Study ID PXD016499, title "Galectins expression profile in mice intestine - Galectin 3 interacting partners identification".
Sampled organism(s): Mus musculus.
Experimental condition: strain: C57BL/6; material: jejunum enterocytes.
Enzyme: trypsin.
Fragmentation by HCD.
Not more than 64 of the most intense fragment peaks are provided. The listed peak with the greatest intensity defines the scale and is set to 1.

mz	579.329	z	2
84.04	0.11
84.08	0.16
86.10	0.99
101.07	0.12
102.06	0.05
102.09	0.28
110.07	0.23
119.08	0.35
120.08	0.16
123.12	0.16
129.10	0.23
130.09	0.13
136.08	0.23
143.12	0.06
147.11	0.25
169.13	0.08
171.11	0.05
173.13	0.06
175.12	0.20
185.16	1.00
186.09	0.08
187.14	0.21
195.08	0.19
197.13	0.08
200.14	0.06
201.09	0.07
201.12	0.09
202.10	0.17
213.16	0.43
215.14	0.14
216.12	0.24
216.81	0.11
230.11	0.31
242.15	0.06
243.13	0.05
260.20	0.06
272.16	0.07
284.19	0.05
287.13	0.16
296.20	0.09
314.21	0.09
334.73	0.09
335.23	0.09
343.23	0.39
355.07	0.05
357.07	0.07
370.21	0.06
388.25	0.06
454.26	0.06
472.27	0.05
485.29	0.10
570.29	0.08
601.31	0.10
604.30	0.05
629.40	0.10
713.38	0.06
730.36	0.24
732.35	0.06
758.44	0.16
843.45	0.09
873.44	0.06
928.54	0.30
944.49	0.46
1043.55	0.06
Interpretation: TQGLELQQIK
Conf.: 0.95
Other contenders: -
Mods: none
Chemical formula: C50H88N14O17
Theoretical neutral mass: 1156.6452 Da
Explained intensity: 31%
Bonds covered: 7 of 9
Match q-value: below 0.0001
Source protein: PX domain-containing protein kinase-like protein (Pxk, Q8BX57)
Measured neutral mass: 1156.643 Da
Annotation: immonium E-H2O (84.04); immonium K-NH3 (84.08); immonium L/I (86.10); immonium Q (101.07); immonium E (102.06); y1-H2O (129.10); y1-NH3 (130.09); y1 (147.11); b2 (230.11); y2 (260.20); b3 (287.13); int LQQ (370.21); y3 (388.25); y5 (629.40); y6 (758.44); y8 (928.54)
Likely also present: IVTLEEEPVK/2 at m/z 578.83, with b2 (213.16); b3 (314.21); y3 (343.23); y4 (472.27); y5 (601.31); y6 (730.36); y7 (843.45); y8 (944.49); y9 (1043.55)